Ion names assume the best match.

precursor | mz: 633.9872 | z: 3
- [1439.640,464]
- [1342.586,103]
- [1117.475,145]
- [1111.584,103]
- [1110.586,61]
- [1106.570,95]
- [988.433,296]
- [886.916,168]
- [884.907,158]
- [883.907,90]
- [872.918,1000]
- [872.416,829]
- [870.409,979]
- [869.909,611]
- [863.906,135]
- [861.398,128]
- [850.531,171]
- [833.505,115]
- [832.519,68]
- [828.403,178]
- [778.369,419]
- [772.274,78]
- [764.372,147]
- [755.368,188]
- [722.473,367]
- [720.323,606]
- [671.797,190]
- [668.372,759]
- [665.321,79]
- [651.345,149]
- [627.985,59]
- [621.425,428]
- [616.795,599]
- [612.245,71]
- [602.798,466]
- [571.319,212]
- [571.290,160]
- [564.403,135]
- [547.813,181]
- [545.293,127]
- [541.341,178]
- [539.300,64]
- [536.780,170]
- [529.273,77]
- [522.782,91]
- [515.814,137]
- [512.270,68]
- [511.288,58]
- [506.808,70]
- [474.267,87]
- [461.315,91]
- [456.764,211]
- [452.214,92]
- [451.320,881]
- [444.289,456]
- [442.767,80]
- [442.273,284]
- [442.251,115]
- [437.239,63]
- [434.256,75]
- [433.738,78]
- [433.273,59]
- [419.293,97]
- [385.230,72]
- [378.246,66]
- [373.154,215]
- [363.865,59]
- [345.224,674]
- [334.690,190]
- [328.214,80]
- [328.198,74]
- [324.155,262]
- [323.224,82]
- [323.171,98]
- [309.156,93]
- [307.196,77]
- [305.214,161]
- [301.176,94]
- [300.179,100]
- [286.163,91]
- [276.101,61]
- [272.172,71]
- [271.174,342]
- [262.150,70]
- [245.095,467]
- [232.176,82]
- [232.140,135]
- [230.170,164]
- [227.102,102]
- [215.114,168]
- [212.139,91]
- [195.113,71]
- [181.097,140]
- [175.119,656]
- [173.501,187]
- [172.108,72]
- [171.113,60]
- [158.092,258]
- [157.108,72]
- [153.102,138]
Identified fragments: 175.119 is y1 +R, 232.140 is y2 +G, 345.224 is y3 +L, 474.267 is y4 +E, 571.319 is y5 +P, 286.163 is y5²⁺, 668.372 is y6 +P, 334.690 is y6²⁺, 828.403 is y7 +C(cam), 988.433 is y8 +C(cam), 1117.475 is y9 +E, 1342.586 is y11 +PQ, 671.797 is y11²⁺, 1439.640 is y12 +P, 720.323 is y12²⁺, 461.315 is b1 +(tmtpro)-R, 328.214 is b3²⁺ +PP, 456.764 is b5²⁺ +QE, 536.780 is b6²⁺ +C(cam), 616.795 is b7²⁺ +C(cam), 665.321 is b8²⁺ +P, 778.369 is b10²⁺ +PE, 157.108 is y1-H2O, 158.092 is y1-NH3, 215.114 is y2-NH3, 328.198 is y3-NH3, 651.345 is y6-NH3, 541.341 is b2-NH3, 271.174 is b2-NH3²⁺, 627.985 is parent-H2O³⁺, 323.171 is int. PPQ, 324.155 is int. PPE, 437.239 is int. PPEL, 452.214 is int. PPQE, 612.245 is int. PPQEC(cam), 772.274 is int. PPQEC(cam)C(cam), 305.214 is tag ion
Best candidate: (tmtpro)-RPPQEC(cam)C(cam)PPELGR
Reliability: confident, 99%
Chemical formula: C73[13C]7H131N23[15N]2O24S2
Cleavages seen: 12 of 12
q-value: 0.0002
Order not shown by the fragments: none

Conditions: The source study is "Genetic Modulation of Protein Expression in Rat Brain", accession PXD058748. Sampled organism(s): Rattus norvegicus. Sample conditions: material: whole brain. The protease used was trypsin. Instrument: Orbitrap Fusion (fragmentation by HCD).